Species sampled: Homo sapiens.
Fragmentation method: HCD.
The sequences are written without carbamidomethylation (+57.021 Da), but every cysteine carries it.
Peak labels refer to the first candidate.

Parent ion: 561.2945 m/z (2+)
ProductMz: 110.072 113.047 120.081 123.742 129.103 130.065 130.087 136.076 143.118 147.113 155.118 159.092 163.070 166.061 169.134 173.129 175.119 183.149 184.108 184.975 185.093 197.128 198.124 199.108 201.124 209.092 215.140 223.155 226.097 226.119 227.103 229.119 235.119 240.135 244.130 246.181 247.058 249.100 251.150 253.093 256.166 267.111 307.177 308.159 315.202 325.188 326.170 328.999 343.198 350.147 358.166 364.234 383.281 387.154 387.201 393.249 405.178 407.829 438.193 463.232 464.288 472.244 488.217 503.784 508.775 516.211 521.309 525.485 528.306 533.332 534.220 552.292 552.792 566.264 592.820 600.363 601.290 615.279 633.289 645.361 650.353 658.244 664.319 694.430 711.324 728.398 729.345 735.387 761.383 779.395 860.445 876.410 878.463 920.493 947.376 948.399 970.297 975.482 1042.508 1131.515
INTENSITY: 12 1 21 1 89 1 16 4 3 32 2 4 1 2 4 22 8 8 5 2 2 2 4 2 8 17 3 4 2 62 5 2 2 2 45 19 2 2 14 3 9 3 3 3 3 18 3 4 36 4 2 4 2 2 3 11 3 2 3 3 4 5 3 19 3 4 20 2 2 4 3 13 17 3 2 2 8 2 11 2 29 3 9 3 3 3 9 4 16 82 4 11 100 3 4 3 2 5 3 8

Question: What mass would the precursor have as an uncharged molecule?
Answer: A neutral mass of 1120.574 Da follows from (m/z − 1.00728) × 2.

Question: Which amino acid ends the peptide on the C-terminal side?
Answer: K = lysine.

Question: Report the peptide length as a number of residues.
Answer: 10 residues.

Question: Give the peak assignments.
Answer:
147.113	y1 +K
246.181	y2 +V
393.249	y3 +F
464.288	y4 +A
521.309	y5 +G
650.353	y6 +E
779.395	y7 +E
878.463	y8 +V
503.784	y9^2 +K
244.130	b2 +DK
343.198	b3 +V
472.244	b4 +E
601.290	b5 +E
729.345	b7 +GA
876.410	b8 +F
975.482	b9 +V
129.103	y1-18
130.087	y1-17
761.383	y7-18
226.119	b2-18
227.103	b2-17
325.188	b3-18
326.170	b3-17
315.202	a3
552.292	prec-18^2
201.124	int VE-28
229.119	int VE
387.154	int EEGA
405.178	int EGAF
120.081	immonium F
552.792	prec-18^2+i

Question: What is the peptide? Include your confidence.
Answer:
- DKVEEGAFVK - 0.99

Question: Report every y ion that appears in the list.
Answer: y1, y2, y3, y4, y5, y6, y7, y8 and y9.

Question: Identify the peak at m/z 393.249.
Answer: That peak, m/z 393.249, is y3: the last 3 residues (FVK), charge 1+.

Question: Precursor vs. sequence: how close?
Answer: Computed m/z 561.2955, giving -1.8 ppm error.

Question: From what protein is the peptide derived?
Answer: Differentially expressed in FDCP 6 homolog (DEF6, Q9H4E7), residues 78 to 87.